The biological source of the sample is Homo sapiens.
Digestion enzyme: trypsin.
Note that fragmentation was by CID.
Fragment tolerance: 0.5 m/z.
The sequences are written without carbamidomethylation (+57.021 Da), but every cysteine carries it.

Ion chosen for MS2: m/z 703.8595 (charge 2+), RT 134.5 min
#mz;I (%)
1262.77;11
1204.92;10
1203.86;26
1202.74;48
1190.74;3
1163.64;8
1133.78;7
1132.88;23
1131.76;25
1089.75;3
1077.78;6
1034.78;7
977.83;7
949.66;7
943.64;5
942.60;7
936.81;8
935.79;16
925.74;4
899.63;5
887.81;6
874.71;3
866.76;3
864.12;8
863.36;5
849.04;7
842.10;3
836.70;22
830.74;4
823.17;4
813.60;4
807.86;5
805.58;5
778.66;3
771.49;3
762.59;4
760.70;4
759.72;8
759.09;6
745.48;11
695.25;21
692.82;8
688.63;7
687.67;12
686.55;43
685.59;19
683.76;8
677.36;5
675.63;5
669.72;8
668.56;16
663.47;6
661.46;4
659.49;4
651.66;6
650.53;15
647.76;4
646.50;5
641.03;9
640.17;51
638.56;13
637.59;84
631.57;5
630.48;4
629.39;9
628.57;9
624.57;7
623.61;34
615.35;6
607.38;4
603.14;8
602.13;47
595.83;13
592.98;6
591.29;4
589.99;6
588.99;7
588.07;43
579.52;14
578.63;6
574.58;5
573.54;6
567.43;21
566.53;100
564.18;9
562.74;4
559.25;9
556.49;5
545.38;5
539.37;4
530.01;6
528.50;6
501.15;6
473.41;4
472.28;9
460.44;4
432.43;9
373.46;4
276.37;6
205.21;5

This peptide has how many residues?
Its length is 13 residues.

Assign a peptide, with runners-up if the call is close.
- GAFPVSFVHFIAD	very high, 99%

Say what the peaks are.
205.21,y2
276.37,b3
373.46,b4
472.28,b5
559.25,b6
566.53,y10²⁺
602.13,b11²⁺ or y5
637.59,b12²⁺
640.17,y11²⁺
695.25,precursor-H2O²⁺
805.58,b8
935.79,y8
936.81,y8 isotope
942.60,b9
943.64,b9 isotope
1034.78,y9
1089.75,b10
1131.76,y10
1202.74,b11
1203.86,b11 isotope